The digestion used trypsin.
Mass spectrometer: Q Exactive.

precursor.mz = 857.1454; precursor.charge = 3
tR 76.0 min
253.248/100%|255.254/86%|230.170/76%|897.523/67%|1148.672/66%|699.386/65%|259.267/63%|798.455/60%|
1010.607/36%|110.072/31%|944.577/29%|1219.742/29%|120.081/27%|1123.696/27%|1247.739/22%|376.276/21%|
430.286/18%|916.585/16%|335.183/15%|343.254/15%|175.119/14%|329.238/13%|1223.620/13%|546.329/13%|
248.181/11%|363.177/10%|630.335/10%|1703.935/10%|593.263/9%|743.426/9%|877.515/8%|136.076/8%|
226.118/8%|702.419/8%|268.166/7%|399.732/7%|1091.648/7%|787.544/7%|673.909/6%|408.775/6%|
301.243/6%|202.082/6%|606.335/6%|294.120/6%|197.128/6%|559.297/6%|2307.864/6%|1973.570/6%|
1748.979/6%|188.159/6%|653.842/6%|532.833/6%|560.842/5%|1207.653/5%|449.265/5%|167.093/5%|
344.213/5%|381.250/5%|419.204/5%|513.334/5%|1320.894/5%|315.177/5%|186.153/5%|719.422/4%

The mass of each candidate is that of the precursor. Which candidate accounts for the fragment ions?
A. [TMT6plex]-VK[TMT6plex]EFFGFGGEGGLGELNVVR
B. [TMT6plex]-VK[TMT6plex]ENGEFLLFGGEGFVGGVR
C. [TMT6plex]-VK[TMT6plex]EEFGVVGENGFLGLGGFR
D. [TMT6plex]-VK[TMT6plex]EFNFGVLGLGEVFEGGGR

It's C: [TMT6plex]-VK[TMT6plex]EEFGVVGENGFLGLGGFR. The b and y ion matches total 2 for A, 2 for B, 13 for C and 2 for D.

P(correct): 0.99
Peak assignments:
230.170  intact tag
1148.672  b6+
944.577  b4+
1219.742  a7+
120.081  F immonium
1247.739  b7+
916.585  a4+
175.119  y1+
329.238  b1+
1223.620  y12+
546.329  b5++
1703.935  b12+
702.419  b9++
1091.648  b5+
787.544  a3+
673.909  b8++
301.243  a1+
606.335  y6+
419.204  y4-NH3+
719.422  y7+